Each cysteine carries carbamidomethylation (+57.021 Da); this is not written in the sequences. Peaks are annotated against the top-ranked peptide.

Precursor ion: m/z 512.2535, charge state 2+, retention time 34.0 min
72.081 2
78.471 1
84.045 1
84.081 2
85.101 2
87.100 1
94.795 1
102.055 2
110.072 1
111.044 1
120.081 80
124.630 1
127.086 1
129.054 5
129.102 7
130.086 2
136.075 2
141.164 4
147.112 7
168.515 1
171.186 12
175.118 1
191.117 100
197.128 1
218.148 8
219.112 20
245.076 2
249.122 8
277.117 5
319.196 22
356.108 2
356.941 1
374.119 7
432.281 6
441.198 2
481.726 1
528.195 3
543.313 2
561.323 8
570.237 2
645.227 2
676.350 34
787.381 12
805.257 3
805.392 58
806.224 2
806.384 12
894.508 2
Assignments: 147.112 is y1+, 218.148 is y2+, 319.196 is y3+, 432.281 is y4+, 561.323 is y5+, 676.350 is y6+, 805.392 is y7+, 219.112 is b2+, 129.102 is y1-H2O+, 130.086 is y1-NH3+, 543.313 is y5-H2O+, 787.381 is y7-H2O+, 191.117 is a2+, 245.076 is internal ED, 249.122 is internal FE-CO, 277.117 is internal FE, 356.108 is internal EDE-H2O, 374.119 is internal EDE, 84.045 is E-H2O immonium, 84.081 is K-NH3 immonium, 102.055 is E immonium, 120.081 is F immonium
Best candidate: AFEDEITAK, firm
Calculated mass: 1022.4920 Da; Backbone bonds with an ion: 7 of 8; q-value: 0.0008; Measured neutral mass: 1022.492 Da; Residues the ladder does not order: A1-F2

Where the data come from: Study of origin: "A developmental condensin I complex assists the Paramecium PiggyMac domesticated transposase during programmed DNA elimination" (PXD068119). The sample material stems from Paramecium tetraurelia. Digested with trypsin. Measurements were performed with timsTOF Pro 2 as the instrument.